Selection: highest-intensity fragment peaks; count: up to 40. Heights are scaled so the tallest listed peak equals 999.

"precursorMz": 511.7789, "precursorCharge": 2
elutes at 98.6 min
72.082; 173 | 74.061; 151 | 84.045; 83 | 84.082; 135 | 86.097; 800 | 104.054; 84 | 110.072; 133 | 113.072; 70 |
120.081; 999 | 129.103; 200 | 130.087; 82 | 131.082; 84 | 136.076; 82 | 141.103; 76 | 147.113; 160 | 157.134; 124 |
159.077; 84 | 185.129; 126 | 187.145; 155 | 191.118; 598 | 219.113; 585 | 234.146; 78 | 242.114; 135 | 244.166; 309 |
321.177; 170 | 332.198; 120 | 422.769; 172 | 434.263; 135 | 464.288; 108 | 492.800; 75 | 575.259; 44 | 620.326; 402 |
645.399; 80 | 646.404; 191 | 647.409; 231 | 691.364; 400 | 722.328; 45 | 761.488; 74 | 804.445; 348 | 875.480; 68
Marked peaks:
84.082	immonium K-17
86.097	immonium L/I
120.081	immonium F
129.103	y1-18
130.087	y1-17
147.113	y1
157.134	int. AL-28
185.129	int. AL
191.118	a2
219.113	b2
234.146	y2
321.177	y3
332.198	b3
434.263	y4
620.326	y6
691.364	y7
804.445	y8
875.480	y9
First choice: FALAADISSK (confidence 0.99)
Mods: none; Molecular formula: C46H75N11O15; Monoisotopic mass: 1021.5444 Da; Precursor mass error: -1.1 ppm; Bond coverage: 8 of 9; Source protein: Delta(3,5)-Delta(2,4)-dienoyl-CoA isomerase, mitochondrial (Ech1, O35459); Location: 257-266; Species: Mus musculus; Observed mass: 1021.543 Da; Peptide ends: one end was not made by the enzyme

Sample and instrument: Organism(s): Mus musculus. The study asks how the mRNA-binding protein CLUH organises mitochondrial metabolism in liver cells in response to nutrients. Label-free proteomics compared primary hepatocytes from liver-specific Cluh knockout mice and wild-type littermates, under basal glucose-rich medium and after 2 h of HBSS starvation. Recorded for this sample: material: primary hepatocytes; genotype: liver-specific Cluh knockout. Proteolysis was carried out with trypsin. Acquisition details: instrument Q Exactive, fragmentation HCD.